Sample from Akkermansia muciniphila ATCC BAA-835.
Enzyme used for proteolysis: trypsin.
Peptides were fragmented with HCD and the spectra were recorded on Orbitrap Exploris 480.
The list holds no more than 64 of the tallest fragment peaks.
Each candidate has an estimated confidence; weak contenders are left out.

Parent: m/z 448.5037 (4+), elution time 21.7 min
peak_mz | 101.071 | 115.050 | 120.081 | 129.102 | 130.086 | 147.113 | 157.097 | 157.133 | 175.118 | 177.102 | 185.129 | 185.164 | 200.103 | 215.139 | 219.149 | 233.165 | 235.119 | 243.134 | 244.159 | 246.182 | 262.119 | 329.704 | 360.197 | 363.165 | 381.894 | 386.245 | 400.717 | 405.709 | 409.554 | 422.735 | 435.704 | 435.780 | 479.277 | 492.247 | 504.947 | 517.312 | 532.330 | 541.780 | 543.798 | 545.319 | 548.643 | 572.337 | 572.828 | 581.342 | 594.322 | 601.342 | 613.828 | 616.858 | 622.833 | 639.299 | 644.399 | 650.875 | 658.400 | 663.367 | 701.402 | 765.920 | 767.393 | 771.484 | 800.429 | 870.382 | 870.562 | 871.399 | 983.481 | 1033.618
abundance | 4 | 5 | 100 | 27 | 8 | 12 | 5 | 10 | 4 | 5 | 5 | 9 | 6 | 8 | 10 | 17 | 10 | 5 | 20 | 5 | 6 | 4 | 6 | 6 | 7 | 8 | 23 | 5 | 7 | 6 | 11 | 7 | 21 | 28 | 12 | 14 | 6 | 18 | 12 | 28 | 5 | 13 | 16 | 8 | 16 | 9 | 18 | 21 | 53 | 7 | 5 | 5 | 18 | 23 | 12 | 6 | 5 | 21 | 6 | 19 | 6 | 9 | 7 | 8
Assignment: FLETVKEGDKVEGIVK
Probability correct: 50%
Runners-up: FLETVKEGDKVEGLVK (50%)
Leucine and isoleucine cannot be told apart here.
Explained peaks for the leading candidate:
  147.113 y1
  246.182 y2
  644.399 y6
  601.342 y11++
  650.875 y12++
  701.402 y13++
  765.920 y14++
  548.643 y15+++
  129.102 y1-H2O
  130.086 y1-NH3
  233.165 a2
  120.081 imm(F)
Likely co-fragmented peptide: IAQYVLLGKGGAR (3+), giving y1 175.118, b2 185.129, y4 360.197, y7 658.400, y8 771.484, y10 1033.618